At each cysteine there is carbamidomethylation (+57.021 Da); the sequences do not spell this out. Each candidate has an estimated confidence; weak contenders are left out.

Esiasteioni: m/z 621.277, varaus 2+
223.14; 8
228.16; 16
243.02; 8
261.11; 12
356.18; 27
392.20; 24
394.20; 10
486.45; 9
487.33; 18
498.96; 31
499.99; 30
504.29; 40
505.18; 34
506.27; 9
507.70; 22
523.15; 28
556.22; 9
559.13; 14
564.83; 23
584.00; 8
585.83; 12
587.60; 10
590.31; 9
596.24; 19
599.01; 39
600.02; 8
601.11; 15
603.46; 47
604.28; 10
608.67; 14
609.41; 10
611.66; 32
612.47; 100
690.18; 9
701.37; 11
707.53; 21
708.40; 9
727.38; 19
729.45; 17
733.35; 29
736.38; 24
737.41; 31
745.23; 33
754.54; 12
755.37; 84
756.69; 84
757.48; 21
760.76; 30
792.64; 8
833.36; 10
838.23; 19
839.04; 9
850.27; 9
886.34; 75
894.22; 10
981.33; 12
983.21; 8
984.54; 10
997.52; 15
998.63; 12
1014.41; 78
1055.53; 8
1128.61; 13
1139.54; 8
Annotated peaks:
| m/z | ion |
|---|---|
| 261.11 | y2 +NK |
| 392.20 | y3 +M |
| 523.15 | y4 +M |
| 755.37 | y6 +MT |
| 886.34 | y7 +M |
| 1014.41 | y8 +Q |
| 507.70 | y8++ |
| 564.83 | y9++ +N |
| 228.16 | b2 +IN |
| 356.18 | b3 +Q |
| 487.33 | b4 +M |
| 850.27 | b7 +MTM |
| 981.33 | b8 +M |
| 243.02 | y2-H2O |
| 701.37 | b6-H2O |
| 833.36 | b7-NH3 |
| 590.31 | a5 |
| 612.47 | precursor-H2O++ |
Putative peptide: INQMMTMMNK
Confidence in the match: 0.99
PTMs: none
Molecular formula: C49H88N14O15S4
Calculated monoisotopic mass: 1240.5436 Da
Explained intensity: 39%
Bond coverage: 7 of 9
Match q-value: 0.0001
From protein: UPF0154 protein SAV1343 (SAV1343, P67290)
Residues: 60-69
Taxon: Staphylococcus aureus
Order taken from the database: M5-T6, N9-K10

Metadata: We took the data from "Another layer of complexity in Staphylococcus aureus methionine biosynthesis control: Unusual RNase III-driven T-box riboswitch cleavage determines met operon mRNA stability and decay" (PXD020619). Species of origin: Staphylococcus aureus subsp. aureus str. Newman. Recorded for this sample: strain: Newman; material: cells; medium: chemically defined medium without methionine; treatment: methionine addition after methionine deprivation; dose: 10 mM methionine; time: 240 min after methionine addition; method: Orbitrap Elite, label-free. The digesting enzyme was trypsin. Peptide fragmentation: CID. Low-resolution MS/MS; allow 0.5 m/z on fragment masses.